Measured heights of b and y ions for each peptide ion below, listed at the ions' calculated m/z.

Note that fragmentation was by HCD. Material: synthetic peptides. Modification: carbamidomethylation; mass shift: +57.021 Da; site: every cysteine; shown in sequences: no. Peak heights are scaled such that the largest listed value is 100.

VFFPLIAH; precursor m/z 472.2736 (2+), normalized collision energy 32
156.077 63 y1
227.114 76 y2
247.144 93 b2
275.671 55 y5^2+
340.198 42 y3
349.205 9 y6^2+
453.282 22 y4
550.335 100 y5
697.403 51 y6
844.472 9 y7

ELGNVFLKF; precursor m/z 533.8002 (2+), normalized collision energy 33
166.086 40 y1
243.134 11 b2
294.181 100 y2
384.226 5 y6^2+
407.265 34 y3
414.198 3 b4
513.267 6 b5
554.334 45 y4
653.402 16 y5
767.445 6 y6
824.466 55 y7
937.551 3 y8

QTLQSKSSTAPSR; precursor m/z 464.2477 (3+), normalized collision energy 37
175.119 24 y1
180.106 16 y3^2+
215.624 1 y4^2+
230.114 6 b2
262.151 13 y2
343.198 7 b3
359.204 100 y3
417.227 5 y8^2+
430.241 46 y4
460.743 6 y9^2+
516.770 10 b10^2+
524.773 3 y10^2+
531.289 39 y5
581.315 5 y11^2+
618.321 44 y6
631.839 2 y12^2+
705.353 88 y7
833.448 12 y8
920.480 20 y9
1048.538 4 y10

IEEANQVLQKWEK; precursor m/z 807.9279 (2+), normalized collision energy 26
147.113 29 y1
243.134 57 b2
276.155 29 y2
372.177 43 b3
443.214 14 b4
462.235 57 y3
590.330 43 y4
622.343 29 y10^2+
685.315 14 b6
686.865 100 y11^2+
718.388 43 y5
751.386 43 y12^2+
784.384 29 b7
831.472 71 y6
930.541 43 y7
1058.599 29 y8
1172.642 29 y9
1243.679 14 y10
1339.700 14 b11
1372.722 14 y11

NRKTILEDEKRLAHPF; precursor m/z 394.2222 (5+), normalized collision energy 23
166.086 13 y1
200.127 2 b3^2+
250.651 6 b4^2+
263.139 100 y2
271.151 2 b2
290.177 1 y7^3+
307.193 10 b5^2+
333.191 98 y8^3+
363.735 13 b6^2+
370.714 2 y6^2+
371.533 7 y9^3+
399.246 26 b3
428.256 7 b7^2+
434.761 7 y7^2+
452.242 15 y11^3+
485.769 90 b8^2+
489.937 9 y12^3+
499.283 5 y8^2+
500.294 5 b4
523.302 1 b13^3+
523.619 3 y13^3+
550.291 3 b9^2+
556.796 8 y9^2+
568.988 10 b14^3+
613.378 6 b5
621.317 9 y10^2+
677.859 9 y11^2+

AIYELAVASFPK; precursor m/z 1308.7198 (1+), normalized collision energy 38
147.113 13 y1
185.128 28 b2
244.166 74 y2
348.192 39 b3
391.234 16 y3
477.234 100 b4
478.266 9 y4
549.303 12 y5
590.318 31 b5
648.372 6 y6
661.356 35 b6
719.409 3 y7
760.424 5 b7

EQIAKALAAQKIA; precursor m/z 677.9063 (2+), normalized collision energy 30
203.139 17 y2
258.108 97 b2
331.234 36 y3
371.193 28 b3
442.230 11 b4
530.330 8 y5
576.840 11 b11^2+
601.367 14 y6
613.385 8 y12^2+
633.382 100 b12^2+
641.362 17 b6
714.451 8 y7
754.446 22 b7
785.488 22 y8
825.483 19 b8
896.520 28 b9
913.583 25 y9
984.620 19 y10
1024.579 50 b10
1097.704 14 y11
1152.674 14 b11

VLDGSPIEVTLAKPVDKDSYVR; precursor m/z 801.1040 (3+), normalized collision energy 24
175.119 1 y1
213.160 27 b2
328.187 8 b3
385.208 2 b4
472.240 6 b5
524.283 2 y4
539.780 2 y9^2+
746.412 2 y13^2+
767.405 2 y6
795.946 2 y14^2+
860.467 3 y15^2+
917.009 2 y16^2+
965.536 57 y17^2+
1009.052 7 y18^2+
1037.563 18 y19^2+
1078.553 6 y9
1095.076 100 y20^2+
1151.618 9 y21^2+
1206.648 1 y10